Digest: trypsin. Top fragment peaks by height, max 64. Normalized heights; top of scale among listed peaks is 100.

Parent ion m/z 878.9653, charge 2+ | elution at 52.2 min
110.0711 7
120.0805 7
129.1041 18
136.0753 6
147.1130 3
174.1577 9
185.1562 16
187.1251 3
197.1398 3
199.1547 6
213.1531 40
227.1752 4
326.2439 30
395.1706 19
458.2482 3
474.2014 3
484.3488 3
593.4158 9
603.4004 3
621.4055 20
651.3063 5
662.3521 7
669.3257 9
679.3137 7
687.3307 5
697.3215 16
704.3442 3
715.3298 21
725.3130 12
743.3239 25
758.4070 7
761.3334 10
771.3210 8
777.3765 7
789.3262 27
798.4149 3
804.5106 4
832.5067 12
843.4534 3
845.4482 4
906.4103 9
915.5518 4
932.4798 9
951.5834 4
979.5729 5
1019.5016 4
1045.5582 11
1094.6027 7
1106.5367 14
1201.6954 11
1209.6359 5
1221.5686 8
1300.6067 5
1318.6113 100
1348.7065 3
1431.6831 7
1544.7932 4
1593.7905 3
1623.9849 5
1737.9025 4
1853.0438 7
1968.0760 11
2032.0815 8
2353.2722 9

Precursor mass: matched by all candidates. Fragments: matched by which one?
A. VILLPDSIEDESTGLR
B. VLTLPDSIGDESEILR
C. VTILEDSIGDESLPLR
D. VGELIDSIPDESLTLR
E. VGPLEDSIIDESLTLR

VILLPDSIEDESTGLR (A). The b and y ion matches total 10 for A, 1 for B, 1 for C, 0 for D and 0 for E.

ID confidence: firm, 99%
Explained peaks:
b3: 326.2439
y12-17^2: 651.3063
y6: 662.3521
y7: 777.3765
y8: 906.4103
y9: 1019.5016
y10: 1106.5367
y11: 1221.5686
y12-18: 1300.6067
y12: 1318.6113
y13: 1431.6831
y14: 1544.7932